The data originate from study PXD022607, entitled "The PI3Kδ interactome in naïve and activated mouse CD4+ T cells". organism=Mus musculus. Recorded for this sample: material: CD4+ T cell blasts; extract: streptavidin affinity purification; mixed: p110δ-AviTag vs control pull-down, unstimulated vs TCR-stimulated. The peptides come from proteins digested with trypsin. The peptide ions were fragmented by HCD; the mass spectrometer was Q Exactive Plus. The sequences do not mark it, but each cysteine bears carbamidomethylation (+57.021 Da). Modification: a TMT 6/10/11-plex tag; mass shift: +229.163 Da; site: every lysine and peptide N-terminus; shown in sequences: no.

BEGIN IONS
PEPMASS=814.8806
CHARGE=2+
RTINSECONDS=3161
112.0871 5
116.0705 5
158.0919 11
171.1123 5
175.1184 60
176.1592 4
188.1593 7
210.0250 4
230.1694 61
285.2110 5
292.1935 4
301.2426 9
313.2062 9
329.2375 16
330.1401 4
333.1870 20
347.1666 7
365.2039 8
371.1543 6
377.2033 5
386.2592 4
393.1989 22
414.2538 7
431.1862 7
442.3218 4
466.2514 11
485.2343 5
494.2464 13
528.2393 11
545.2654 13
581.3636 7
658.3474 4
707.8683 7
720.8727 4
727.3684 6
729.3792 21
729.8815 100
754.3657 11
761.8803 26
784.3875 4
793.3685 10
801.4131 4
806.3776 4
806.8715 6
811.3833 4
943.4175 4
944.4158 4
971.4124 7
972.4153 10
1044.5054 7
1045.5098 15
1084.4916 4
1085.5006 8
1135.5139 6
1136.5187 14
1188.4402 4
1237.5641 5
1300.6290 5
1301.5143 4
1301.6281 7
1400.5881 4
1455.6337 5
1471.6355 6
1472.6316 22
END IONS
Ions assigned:
112.0871 → immonium R-NH3
158.0919 → y1-NH3
175.1184 → y1
230.1694 → cleaved tag
330.1401 → y3-NH3
347.1666 → y3
365.2039 → a1
371.1543 → internal PTGD
393.1989 → b1
431.1862 → y4-NH3
466.2514 → a2
494.2464 → b2
528.2393 → y5-NH3
545.2654 → y5
658.3474 → y6
754.3657 → b4
793.3685 → b5-H2O
811.3833 → b5
943.4175 → a6
944.4158 → a6 M+1
971.4124 → b6
1084.4916 → b7
1135.5139 → y10
Interpretation: M[Dioxidation]TPYGCLPTGDR, very likely, 90%
Modified residues: dioxidation on M1; Elemental formula: C65[13C]4H110N17[15N]O23S2; Monoisotopic mass: 1627.7537 Da; Precursor error: -4.3 ppm; Cleavages seen: 8 of 11; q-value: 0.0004; Order not shown by the fragments: P3-Y4, P8-T9, G10-D11